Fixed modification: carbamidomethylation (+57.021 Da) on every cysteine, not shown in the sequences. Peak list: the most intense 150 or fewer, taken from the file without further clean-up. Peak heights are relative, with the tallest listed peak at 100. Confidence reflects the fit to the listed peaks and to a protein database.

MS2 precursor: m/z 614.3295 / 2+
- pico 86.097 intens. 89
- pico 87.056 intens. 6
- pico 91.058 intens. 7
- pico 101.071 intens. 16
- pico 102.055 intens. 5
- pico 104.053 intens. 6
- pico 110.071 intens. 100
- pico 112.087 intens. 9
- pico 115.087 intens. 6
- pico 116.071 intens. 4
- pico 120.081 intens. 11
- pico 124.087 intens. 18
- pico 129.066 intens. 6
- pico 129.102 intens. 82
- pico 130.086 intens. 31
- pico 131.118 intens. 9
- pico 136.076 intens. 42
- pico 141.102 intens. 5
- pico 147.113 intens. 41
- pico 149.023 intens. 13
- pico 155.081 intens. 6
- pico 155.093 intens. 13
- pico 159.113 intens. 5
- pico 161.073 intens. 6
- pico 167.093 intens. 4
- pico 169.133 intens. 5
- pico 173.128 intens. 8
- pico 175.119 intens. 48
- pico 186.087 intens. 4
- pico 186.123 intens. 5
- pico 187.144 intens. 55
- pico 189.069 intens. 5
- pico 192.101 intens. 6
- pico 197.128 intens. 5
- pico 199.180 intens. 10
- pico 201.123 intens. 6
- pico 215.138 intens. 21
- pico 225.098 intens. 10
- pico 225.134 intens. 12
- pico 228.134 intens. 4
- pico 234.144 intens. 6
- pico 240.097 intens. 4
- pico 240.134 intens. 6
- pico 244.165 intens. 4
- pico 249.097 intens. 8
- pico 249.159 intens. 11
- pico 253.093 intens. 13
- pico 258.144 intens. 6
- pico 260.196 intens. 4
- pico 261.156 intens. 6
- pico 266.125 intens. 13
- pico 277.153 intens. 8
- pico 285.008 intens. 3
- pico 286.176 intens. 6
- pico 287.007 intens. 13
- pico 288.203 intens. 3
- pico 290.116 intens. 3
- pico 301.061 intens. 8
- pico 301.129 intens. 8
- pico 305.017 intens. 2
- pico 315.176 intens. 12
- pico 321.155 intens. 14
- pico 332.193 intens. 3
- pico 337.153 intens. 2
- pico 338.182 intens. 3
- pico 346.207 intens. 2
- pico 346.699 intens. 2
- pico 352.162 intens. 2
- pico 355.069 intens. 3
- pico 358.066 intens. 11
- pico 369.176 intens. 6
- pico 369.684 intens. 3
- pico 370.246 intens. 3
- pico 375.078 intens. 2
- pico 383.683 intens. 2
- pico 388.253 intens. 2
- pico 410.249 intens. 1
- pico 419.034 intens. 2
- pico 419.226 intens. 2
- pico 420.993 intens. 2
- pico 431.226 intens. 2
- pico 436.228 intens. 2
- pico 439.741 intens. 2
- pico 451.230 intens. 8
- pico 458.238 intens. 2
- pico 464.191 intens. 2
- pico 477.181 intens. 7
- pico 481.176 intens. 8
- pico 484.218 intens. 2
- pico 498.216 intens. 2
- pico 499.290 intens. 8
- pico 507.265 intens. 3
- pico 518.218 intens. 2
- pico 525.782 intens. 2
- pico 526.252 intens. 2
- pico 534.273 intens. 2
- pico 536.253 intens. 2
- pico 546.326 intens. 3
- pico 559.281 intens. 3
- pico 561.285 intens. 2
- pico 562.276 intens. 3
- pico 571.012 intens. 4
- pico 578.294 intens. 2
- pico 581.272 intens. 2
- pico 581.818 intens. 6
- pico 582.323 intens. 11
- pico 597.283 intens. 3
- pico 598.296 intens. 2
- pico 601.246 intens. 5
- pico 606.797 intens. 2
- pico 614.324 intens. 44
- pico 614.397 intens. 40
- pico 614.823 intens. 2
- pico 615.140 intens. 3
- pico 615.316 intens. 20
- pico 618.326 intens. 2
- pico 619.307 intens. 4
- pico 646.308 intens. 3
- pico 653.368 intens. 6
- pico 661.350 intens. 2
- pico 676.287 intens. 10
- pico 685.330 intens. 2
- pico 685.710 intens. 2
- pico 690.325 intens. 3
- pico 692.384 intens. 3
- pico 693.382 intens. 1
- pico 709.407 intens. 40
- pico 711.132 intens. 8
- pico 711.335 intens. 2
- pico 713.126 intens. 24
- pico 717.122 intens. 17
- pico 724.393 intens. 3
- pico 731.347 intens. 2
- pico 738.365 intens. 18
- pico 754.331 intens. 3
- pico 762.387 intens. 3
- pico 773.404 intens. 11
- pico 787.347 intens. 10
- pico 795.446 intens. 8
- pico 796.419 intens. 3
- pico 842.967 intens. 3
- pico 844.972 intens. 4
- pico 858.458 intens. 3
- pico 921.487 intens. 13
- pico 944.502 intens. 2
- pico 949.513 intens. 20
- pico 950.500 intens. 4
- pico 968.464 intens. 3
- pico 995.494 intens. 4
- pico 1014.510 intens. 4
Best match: TLAM[Oxidation]AAHQQIK
Confidence in the match: firm
Elemental formula: C52H90N16O16S; Theoretical neutral mass: 1226.6441 Da; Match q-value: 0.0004; Source protein: DUF2013 domain-containing protein (A0A3Q0KL88); Observed mass: 1226.644 Da; Residues the ladder does not order: T1-L2, H7-Q8
Explained peaks: 147.113 -> y(1) | 260.196 -> y(2) | 388.253 -> y(3) | 653.368 -> y(5) | 795.446 -> y(7) | 507.265 -> y(9) 2+ | 215.138 -> b(2) | 286.176 -> b(3) | 968.464 -> b(9) | 129.102 -> y(1)-H2O | 130.086 -> y(1)-NH3 | 370.246 -> y(3)-H2O | 499.290 -> y(4)-NH3 | 197.128 -> b(2)-H2O | 187.144 -> a(2) | 290.116 -> AM[Oxidation]A internal | 86.097 -> Imm-L/I | 101.071 -> Imm-Q | 104.053 -> Imm-M | 110.071 -> Imm-H

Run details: Taxon: Schistosoma mansoni. The sample: material: male posterior third (back end); time: adult, 45 days after mouse infection; sex: male. The digestion used trypsin.